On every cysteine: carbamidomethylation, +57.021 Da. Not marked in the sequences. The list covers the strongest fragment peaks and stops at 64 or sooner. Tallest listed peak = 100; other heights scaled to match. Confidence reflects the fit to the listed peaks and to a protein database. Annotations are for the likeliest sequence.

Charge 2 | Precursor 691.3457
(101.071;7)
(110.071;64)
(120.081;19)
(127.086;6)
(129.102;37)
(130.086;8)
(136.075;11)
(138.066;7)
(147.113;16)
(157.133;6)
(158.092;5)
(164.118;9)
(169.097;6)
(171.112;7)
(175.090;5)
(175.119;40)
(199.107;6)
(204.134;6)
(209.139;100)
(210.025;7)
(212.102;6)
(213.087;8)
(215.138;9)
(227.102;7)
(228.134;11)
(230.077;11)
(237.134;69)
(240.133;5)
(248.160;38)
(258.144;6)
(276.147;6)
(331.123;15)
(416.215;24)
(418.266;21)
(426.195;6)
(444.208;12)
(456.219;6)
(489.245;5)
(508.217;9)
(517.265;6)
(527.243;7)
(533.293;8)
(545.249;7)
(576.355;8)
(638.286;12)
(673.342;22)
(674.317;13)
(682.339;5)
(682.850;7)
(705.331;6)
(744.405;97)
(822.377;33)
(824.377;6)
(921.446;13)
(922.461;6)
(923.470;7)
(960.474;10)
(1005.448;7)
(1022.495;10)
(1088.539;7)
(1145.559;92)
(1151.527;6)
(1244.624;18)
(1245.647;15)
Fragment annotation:
- 175.119: y1
- 744.405: y6
- 960.474: y8
- 1088.539: y10
- 1145.559: y11
- 1244.624: y12
- 237.134: b2
- 638.286: b7
- 158.092: y1-NH3
- 276.147: b3-H2O
- 209.139: a2
- 682.339: parent-H2O++
- 213.087: int. DP
- 110.071: Imm-H
Top candidate: HVGGATDPIEVMR (0.99)
Mods: none
Elemental formula: C58H96N18O19S
Calculated mass: 1380.6820 Da
Precursor mass error: -3.7 ppm
Intensity explained: 50%
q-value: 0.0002
Observed mass: 1380.677 Da

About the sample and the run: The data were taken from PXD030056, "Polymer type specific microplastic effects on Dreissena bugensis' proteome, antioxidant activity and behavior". The sample comes from Dreissena rostriformis bugensis. Quagga mussels (Dreissena bugensis) were exposed for nine days to microplastic particles of polyamide, polyethylene terephthalate, polystyrene or polylactic acid, or to ground mussel shell as a natural particle control. Behaviour, antioxidant enzyme activity and the digestive gland proteome were compared between exposure groups. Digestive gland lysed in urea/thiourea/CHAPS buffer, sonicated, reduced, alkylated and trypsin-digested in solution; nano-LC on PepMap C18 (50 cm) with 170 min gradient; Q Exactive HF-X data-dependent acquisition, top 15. Sample details: material: digestive gland. Proteolysis was carried out with trypsin. Acquisition was done on Q Exactive HF-X.